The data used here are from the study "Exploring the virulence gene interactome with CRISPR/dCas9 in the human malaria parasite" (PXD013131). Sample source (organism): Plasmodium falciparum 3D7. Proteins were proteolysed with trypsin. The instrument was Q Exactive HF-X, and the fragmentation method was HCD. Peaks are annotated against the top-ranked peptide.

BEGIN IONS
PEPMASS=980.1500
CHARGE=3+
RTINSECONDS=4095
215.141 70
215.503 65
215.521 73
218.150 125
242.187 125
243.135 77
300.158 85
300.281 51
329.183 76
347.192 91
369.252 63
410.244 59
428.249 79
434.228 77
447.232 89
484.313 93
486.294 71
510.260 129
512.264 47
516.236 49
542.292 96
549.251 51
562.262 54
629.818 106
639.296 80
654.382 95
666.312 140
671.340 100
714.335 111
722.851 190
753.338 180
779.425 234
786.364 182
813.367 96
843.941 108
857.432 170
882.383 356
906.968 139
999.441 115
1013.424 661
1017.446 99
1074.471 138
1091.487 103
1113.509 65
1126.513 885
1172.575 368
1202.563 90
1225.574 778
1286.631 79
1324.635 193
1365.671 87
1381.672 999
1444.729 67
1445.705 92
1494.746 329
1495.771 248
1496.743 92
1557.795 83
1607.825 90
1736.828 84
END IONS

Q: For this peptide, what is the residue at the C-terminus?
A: Lysine, written K.

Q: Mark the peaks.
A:
y2 +AK	218.150
y3 +E	347.192
y4 +Y	510.260
y5 +E	639.296
y6 +N	753.338
y7 +E	882.383
y8 +M	1013.424
y9 +I	1126.513
y10 +V	1225.574
y11 +V	1324.635
y12 +G	1381.672
y13 +I	1494.746
y14 +L	1607.825
b3 +ADL	300.158
b4 +K	428.249
b5 +N	542.292
b6 +E	671.340
b7 +D	786.364
b10 +NSS	1074.471
b11 +K	1202.563
b12^2+ +E	666.312
b13^2+ +L	722.851
b14 +I	1557.795
b16^2+ +GV	857.432
b17^2+ +V	906.968
y3-H2O	329.183
b4-H2O	410.244
b13-NH3^2+	714.335
internal-EL-CO	215.141
internal-LK	242.187
internal-EL	243.135
internal-KELI	484.313

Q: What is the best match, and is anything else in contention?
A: ADLKNEDNSSKELIGVVIMENEYEAK
Posterior probability: 99%